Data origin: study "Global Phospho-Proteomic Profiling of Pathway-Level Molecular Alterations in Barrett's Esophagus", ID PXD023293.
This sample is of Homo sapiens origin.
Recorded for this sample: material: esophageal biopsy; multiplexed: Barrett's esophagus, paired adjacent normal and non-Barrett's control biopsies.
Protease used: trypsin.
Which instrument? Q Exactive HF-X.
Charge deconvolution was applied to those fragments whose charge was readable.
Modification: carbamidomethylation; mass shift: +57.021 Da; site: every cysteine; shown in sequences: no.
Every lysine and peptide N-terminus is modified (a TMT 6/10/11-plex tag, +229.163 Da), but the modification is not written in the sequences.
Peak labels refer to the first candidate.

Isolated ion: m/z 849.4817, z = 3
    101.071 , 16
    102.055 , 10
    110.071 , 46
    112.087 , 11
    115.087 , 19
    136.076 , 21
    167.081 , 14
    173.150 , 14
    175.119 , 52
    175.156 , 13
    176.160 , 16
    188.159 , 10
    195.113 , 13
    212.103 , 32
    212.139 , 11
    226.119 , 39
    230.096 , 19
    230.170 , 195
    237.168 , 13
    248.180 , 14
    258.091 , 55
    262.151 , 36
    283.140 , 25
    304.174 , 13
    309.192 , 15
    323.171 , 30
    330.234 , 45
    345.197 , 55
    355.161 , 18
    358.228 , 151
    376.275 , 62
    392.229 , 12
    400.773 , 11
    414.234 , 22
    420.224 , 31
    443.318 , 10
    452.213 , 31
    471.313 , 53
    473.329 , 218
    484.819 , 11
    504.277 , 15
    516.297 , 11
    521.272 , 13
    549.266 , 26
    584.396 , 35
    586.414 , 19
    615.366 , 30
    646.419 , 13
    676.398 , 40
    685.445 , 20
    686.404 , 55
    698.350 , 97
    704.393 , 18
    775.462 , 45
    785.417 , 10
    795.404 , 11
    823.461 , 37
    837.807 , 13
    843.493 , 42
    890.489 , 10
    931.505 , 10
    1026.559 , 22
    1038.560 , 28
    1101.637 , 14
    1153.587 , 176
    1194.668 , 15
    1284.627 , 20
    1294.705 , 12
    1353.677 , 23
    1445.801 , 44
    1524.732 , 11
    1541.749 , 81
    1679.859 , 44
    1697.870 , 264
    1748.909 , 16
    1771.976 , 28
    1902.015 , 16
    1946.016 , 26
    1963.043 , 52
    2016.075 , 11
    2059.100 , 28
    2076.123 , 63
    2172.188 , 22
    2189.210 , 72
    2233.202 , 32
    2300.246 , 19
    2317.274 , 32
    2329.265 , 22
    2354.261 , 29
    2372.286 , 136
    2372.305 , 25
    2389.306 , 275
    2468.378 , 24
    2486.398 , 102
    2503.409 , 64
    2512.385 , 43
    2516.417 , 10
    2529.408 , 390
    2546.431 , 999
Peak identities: 175.119 -> y1, 646.419 -> y3, 775.462 -> y4, 890.489 -> y5, 1445.801 -> y10, 1748.909 -> y13, 931.505 -> y14(2+), 1963.043 -> y15, 2076.123 -> y16, 1038.560 -> y16(2+), 2189.210 -> y17, 358.228 -> b1, 471.313 -> b2, 584.396 -> b3, 685.445 -> b4, 1101.637 -> b8, 1771.976 -> b14, 2372.305 -> b17, 1946.016 -> y15-NH3, 2059.100 -> y16-NH3, 2172.188 -> y17-NH3, 330.234 -> a1, 443.318 -> a2, 2546.431 -> precursor, 101.071 -> imm(Q), 102.055 -> imm(E), 112.087 -> imm(R-NH3), 230.170 -> whole tag
Top candidate: QLLTLSSELSQARDENKR
Assignment confidence: firm
Modified residues: only the fixed ones; Molecular formula: C102[13C]8H190N30[15N]2O36; Precursor error: +0.1 ppm; Explained intensity: 39%; Backbone bonds with an ion: 10 of 17; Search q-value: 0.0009; From protein: Ezrin (EZR, P15311); Position in protein: 530-547; Taxon: Homo sapiens; Observed mass: 2545.423 Da; Order not shown by the fragments: S6-E8, L9-R13, N16-K17